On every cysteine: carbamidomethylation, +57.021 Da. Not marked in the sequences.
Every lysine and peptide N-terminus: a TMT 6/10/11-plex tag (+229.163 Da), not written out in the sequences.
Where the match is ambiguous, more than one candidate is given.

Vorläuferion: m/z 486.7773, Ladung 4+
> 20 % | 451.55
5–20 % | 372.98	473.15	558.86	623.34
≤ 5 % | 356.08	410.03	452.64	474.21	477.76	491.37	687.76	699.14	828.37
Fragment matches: y9+++ = 372.98, b3+ = 473.15, b3+ isotope = 474.21, y9++ = 558.86, y10++ = 623.34, y11++ = 687.76, b6+ = 828.37
Candidate: TAAPEEPERLPLHVR (0.90)
Elemental formula: C83[13C]4H143N24[15N]O25 | Theoretical neutral mass: 1943.0791 Da | Mass error: +0.5 ppm | Cleavages seen: 4 of 14 | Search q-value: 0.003 | Protein's organism: Mus musculus | Precursor neutral mass: 1943.080 Da

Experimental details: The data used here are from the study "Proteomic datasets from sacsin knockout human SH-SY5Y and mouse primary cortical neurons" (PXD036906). The sample was sourced from Mus musculus. The digestion used trypsin. Dissociation method: CID. Fragment m/z values are accurate only to about 0.5.